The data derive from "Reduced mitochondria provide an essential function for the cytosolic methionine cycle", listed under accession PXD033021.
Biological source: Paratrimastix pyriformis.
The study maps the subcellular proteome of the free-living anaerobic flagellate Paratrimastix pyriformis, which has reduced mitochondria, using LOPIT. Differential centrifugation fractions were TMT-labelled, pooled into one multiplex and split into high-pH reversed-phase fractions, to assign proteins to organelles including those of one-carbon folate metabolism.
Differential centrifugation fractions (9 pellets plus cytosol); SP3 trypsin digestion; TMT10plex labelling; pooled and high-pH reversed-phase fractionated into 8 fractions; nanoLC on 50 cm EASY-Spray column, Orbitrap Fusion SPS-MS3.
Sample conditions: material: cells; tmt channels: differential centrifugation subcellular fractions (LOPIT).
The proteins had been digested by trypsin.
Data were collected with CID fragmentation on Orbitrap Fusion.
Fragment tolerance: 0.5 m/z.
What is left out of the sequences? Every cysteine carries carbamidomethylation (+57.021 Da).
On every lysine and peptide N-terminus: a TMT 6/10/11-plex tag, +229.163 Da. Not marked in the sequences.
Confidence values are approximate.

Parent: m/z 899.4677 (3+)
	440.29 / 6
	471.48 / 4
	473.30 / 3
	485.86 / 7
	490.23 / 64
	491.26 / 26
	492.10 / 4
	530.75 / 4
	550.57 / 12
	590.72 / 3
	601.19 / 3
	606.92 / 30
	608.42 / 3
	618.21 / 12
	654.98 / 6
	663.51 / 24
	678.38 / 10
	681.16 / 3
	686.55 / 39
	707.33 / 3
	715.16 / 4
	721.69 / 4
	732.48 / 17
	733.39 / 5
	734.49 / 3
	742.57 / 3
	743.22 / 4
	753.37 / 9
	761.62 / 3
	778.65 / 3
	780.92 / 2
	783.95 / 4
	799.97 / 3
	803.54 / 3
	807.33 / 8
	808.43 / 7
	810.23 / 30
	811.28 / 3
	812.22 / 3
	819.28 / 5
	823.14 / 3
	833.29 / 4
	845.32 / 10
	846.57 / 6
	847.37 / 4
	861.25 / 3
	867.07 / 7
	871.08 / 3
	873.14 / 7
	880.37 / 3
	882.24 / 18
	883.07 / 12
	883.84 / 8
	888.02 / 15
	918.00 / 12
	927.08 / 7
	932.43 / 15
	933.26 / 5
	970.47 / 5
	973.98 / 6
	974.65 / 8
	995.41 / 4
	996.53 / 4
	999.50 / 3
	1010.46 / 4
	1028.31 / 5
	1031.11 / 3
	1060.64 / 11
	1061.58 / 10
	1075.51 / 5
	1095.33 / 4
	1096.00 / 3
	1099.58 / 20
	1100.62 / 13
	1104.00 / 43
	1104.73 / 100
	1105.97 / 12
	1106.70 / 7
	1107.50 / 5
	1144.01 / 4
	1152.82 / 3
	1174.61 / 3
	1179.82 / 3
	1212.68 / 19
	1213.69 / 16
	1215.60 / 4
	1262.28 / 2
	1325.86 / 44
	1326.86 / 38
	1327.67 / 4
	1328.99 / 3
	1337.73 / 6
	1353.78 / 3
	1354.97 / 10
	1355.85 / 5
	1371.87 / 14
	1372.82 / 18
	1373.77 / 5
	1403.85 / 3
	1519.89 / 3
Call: TVDDFYEILPTLQSLNQPSMR (very high)
Mass error: +3.1 ppm
Share of listed intensity explained: 52%
Bonds covered: 11 of 20
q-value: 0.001
Protein: Dynein heavy chain 8 (PAPYR_5947, A0ABQ8ULL9)
Protein's organism: Paratrimastix pyriformis
Measured neutral mass: 2695.381 Da
Fragment ions: y4 (490.23) | y4 M+1 (491.26) | b7(2+) (550.57) | b8(2+) (606.92) | y5 (618.21) | b9(2+) (663.51) | y12(2+) (686.55) | y6 (732.48) | y6 M+1 (733.39) | b11-H2O(2+) (753.37) | b5 (807.33) | b12-H2O(2+) (810.23) | y7 (845.32) | y8 (932.43) | y8 M+1 (933.26) | b6 (970.47) | y9 (1060.64) | b7 (1099.58) | b7 M+1 (1100.62) | b17(2+) (1104.00) | b8 (1212.68) | b8 M+1 (1213.69) | b9 (1325.86) | b9 M+1 (1326.86) | y12 (1371.87)